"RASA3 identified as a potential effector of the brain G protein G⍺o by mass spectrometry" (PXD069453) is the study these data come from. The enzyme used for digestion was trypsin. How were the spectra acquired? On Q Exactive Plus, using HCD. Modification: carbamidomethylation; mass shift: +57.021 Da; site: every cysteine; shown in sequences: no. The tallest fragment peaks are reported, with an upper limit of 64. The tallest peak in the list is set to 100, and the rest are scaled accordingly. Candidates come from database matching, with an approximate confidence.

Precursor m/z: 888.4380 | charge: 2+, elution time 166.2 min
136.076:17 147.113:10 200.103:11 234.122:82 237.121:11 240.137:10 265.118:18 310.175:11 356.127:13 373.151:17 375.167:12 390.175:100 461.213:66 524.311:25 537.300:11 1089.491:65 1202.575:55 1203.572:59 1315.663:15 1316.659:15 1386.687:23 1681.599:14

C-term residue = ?
Lysine, i.e. K.

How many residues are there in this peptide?
14 residues.

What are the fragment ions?
y1 at 147.113; y2 at 310.175; y4 at 524.311; y8 at 1089.491; y9 at 1202.575; y10 at 1315.663; y11 at 1386.687; b3 at 390.175; b4 at 461.213; b3-NH3 at 373.151; a2 at 234.122; QA internal at 200.103; immonium Y at 136.076; y9 13C at 1203.572; y10 13C at 1316.659

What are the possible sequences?
NFQAILCEFETLYK
ID confidence: 99%
Alternative assignments: n/a